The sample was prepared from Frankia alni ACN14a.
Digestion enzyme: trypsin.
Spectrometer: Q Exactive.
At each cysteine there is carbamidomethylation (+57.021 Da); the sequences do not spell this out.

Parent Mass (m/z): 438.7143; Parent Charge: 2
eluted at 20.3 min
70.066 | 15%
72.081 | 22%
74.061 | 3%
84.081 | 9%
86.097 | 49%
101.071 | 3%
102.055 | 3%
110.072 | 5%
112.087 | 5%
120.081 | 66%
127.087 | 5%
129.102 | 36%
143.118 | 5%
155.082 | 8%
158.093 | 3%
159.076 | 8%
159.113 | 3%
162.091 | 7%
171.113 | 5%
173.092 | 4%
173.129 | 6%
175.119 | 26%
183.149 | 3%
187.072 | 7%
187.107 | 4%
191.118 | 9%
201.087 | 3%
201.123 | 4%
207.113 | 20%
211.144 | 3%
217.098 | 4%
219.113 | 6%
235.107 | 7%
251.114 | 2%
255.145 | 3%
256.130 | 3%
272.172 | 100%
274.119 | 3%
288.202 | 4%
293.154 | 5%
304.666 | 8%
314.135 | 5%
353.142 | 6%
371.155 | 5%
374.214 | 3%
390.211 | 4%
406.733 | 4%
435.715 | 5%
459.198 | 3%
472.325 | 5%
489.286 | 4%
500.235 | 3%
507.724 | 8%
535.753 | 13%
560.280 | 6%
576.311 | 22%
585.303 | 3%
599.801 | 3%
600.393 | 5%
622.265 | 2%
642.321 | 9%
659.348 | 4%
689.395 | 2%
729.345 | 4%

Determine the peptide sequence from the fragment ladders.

Converting the precursor at m/z 438.7143 (2+) to neutral mass gives 875.414 Da.

y series, reading in from the C-terminus, initial value water plus a proton (19.018):
y1 175.119: +156.101 = R
y2 272.172: +97.053 = P
y? 585.303: +313.131 = an open gap
y? 642.321: +57.018 = G
y? 729.345: +87.024 = S
Interval from the last y ion to the full peptide (MH+): 147.08 = F

Reading, N- to C-terminus: FSG<gap 313.131>PR (unresolved stretches are given as masses).

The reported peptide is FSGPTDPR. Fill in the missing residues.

313.131: PTD, 313.127 by calculation
Whole peptide: calculated 875.414 Da, measured 875.414.

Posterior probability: 99%
Matched peaks:
* 175.119 = y1 +R
* 272.172 = y2 +P
* 585.303 = y5 +PTD
* 293.154 = y5 2+
* 642.321 = y6 +G
* 729.345 = y7 +S
* 235.107 = b2 +FS
* 158.093 = y1-NH3
* 255.145 = y2-NH3
* 217.098 = b2-H2O
* 274.119 = b3-H2O
* 207.113 = a2
* 127.087 = int(GP-CO)
* 155.082 = int(GP)
* 256.130 = int(GPT)
* 314.135 = int(PTD)
* 371.155 = int(GPTD)
* 70.066 = imm. P
* 74.061 = imm. T
* 112.087 = imm. R-NH3
* 120.081 = imm. F